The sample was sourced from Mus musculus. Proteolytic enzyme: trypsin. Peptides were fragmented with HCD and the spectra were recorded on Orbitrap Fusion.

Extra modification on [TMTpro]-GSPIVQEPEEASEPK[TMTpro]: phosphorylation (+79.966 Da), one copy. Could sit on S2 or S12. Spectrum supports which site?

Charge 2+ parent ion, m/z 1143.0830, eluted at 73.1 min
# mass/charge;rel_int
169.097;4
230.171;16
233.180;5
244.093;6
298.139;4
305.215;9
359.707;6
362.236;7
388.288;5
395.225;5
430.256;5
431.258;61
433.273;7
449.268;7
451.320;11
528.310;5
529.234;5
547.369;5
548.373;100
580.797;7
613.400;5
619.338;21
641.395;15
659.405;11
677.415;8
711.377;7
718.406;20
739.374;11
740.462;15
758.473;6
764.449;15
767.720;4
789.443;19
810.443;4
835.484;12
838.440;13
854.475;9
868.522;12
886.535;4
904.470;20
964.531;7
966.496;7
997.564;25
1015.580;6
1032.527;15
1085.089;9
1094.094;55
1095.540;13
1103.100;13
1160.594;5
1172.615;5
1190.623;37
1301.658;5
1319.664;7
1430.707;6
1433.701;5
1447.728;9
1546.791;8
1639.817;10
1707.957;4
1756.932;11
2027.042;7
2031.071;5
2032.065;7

The site is S2: [TMTpro]-GS[Phospho]PIVQEPEEASEPK[TMTpro]. Looking at y4 at 764.449, b7 at 1095.540 and y8 at 1190.623, the match is with S2, not with S12.

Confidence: 0.99
Fragment ions:
- y2, 548.37
- b2-98, 431.26
- parent-98(2+), 1094.09
- y8, 1190.62
- b7-98, 997.56
- y4, 764.45
- b5-98, 740.46
- b4-98, 641.40
- b7, 1095.54
- b5, 838.44
- b6-98, 868.52
- y5, 835.48
- y3-18, 659.41
- b4, 739.37
- y1, 451.32
- y13, 1756.93
- b13-98, 1639.82
- y10, 1447.73
- tag ion, 305.22
- y11, 1546.79
- y3, 677.42
- b1, 362.24
- a4, 711.38
- y6, 964.53
- y9, 1319.66
- b6, 966.50
- y10-17, 1430.71
- b2, 529.23
- y8-18, 1172.62
- y9-18, 1301.66
- b3-98, 528.31
- a5, 810.44